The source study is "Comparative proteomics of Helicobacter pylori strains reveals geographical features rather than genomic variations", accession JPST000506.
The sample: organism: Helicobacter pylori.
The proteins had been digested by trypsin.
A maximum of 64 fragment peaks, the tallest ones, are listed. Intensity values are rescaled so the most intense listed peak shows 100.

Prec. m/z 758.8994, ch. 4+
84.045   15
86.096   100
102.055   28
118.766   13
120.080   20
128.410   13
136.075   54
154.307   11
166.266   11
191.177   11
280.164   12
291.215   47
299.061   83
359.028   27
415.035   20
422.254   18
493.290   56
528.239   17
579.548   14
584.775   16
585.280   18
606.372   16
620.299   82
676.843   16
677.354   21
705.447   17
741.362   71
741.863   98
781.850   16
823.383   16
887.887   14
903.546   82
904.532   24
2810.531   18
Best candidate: (+144.10)-VDIDDHTDLAIEYEVSAVPTVLAMK(+144.10) [uncertain, 45%]; or (+144.10)-VDIDDHTDLALEYEVSAVPTVLAMK(+144.10) [uncertain, 45%]
Mass alone cannot separate the I and L versions.
Observed mass: 3031.568 Da
Peak assignments for the first candidate:
84.045   15 imm. E-H2O
86.096   100 imm. L/I
102.055   28 imm. E
118.766   13 ?
120.080   20 ?
128.410   13 ?
136.075   54 imm. Y
154.307   11 ?
166.266   11 ?
191.177   11 ?
280.164   12 ?
291.215   47 y1
299.061   83 ?
359.028   27 ?
415.035   20 ?
422.254   18 y2
493.290   56 y3
528.239   17 b8(2+)
579.548   14 ?
584.775   16 b9(2+)
585.280   18 b9(2+) isotope
606.372   16 y4
620.299   82 b10(2+)
676.843   16 b11(2+)
677.354   21 ?
705.447   17 y5
741.362   71 b12(2+)
741.863   98 b12(2+) isotope
781.850   16 ?
823.383   16 ?
887.887   14 ?
903.546   82 y7
904.532   24 ?
2810.531   18 ?